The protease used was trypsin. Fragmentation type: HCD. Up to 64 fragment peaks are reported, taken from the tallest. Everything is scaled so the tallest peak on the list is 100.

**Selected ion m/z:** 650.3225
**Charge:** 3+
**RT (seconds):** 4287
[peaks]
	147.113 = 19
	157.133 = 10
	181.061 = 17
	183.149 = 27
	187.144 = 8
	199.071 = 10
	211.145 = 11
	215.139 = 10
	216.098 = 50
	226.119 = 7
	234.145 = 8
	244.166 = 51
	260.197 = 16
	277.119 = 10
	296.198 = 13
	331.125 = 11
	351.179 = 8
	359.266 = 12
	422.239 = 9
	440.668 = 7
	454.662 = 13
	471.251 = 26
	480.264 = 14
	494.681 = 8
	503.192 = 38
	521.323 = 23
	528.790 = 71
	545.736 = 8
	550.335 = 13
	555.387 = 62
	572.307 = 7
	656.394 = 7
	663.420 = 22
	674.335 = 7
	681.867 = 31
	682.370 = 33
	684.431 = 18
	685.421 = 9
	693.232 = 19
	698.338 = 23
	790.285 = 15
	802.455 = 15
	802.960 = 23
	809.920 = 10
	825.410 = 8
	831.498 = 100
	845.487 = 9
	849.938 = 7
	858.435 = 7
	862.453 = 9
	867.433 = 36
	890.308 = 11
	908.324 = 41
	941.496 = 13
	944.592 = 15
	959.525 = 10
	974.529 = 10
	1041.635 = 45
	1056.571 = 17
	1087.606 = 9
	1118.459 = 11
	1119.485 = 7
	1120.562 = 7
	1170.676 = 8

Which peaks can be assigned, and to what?
147.11 y1 +K, 260.20 y2 +L, 359.27 y3 +V, 555.39 y5 +PV, 684.43 y6 +E, 831.50 y7 +F, 1041.64 y9 +PI, 521.32 y9^2+, 1170.68 y10 +E, 809.92 y13^2+ +C[Carbamidomethyl]C[Carbamidomethyl]K, 867.43 y14^2+ +D, 216.10 b2 +SQ, 331.13 b3 +D, 908.32 b7, 454.66 b7^2+, 503.19 b8^2+ +P, 1118.46 b9 +I, 858.44 y14-H2O^2+, 199.07 b2-NH3, 890.31 b7-H2O, 494.68 b8-NH3^2+, 183.15 int PI-CO, 211.15 int PI, 277.12 int FE, 296.20 int PVV

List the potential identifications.
SQDC[Carbamidomethyl]C[Carbamidomethyl]KEPIFEPVVLK [very high, 99%]